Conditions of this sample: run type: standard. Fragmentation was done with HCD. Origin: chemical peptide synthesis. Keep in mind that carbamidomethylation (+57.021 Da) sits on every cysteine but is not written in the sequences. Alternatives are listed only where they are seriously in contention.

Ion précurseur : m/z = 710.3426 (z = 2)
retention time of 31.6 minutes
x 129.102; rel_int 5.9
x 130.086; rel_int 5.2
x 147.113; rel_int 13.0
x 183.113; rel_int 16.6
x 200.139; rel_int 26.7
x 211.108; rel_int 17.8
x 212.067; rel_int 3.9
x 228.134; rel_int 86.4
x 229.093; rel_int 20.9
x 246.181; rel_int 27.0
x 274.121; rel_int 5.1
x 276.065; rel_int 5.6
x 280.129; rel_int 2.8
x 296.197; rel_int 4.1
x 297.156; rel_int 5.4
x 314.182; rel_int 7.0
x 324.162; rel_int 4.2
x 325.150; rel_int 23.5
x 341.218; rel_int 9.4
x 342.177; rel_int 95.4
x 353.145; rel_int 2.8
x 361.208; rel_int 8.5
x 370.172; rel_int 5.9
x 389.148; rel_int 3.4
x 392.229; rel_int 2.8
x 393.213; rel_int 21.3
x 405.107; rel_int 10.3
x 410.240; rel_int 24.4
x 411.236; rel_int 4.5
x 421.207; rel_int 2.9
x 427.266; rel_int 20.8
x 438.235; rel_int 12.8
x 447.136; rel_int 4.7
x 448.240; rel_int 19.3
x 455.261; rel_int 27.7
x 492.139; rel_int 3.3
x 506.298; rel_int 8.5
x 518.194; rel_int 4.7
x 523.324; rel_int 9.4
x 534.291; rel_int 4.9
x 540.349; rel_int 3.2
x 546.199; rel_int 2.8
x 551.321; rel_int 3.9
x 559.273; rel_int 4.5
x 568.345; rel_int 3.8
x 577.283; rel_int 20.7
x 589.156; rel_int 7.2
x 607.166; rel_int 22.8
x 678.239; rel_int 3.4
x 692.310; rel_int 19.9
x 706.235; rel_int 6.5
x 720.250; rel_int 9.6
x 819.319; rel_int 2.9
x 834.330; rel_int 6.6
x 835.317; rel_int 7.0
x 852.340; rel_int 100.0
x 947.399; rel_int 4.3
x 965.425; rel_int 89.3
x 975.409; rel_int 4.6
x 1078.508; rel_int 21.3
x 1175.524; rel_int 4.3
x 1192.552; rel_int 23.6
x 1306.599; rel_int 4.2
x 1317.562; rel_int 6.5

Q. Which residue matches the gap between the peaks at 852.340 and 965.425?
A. Peak-to-peak difference 113.085; matches leucine or isoleucine (L/I), residue mass 113.084.

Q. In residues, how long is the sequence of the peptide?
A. 12 amino acid residues.

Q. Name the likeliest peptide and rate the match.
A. LNNLICDESDVK
Est. probability: 99%

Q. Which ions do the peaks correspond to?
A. {"y7+": 852.340, "b3+": 342.177, "y8+": 965.425, "b2+": 228.134, "b4+": 455.261, "y2+": 246.181, "a2+": 200.139, "y10+": 1192.552, "b3-NH3+": 325.150, "y9+": 1078.508, "int NN": 229.093, "a4+": 427.266, "y5+": 577.283, "y6+": 692.310, "y4+": 448.240, "b2-NH3+": 211.108, "y1+": 147.113, "b4-NH3+": 438.235, "int CDE": 405.107, "int NLI": 341.218, "y3+": 361.208, "a3+": 314.182, "y7-NH3+": 835.317, "y7-H2O+": 834.330, "y1-H2O+": 129.102, "int CD": 276.065, "y1-NH3+": 130.086, "int IC": 274.121, "int ICDE": 518.194, "int DESD": 447.136, "y5-H2O+": 559.273, "y10-NH3+": 1175.524, "y11+": 1306.599, "b5-NH3+": 551.321, "b5+": 568.345, "int ICD": 389.148, "int CDES": 492.139, "a5+": 540.349}

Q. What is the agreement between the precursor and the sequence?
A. Theory gives m/z 710.3428; the error is then -0.4 ppm.

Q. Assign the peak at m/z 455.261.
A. The identity of the m/z 455.261 peak is b4+: the first 4 residues (LNNL), charge 1+.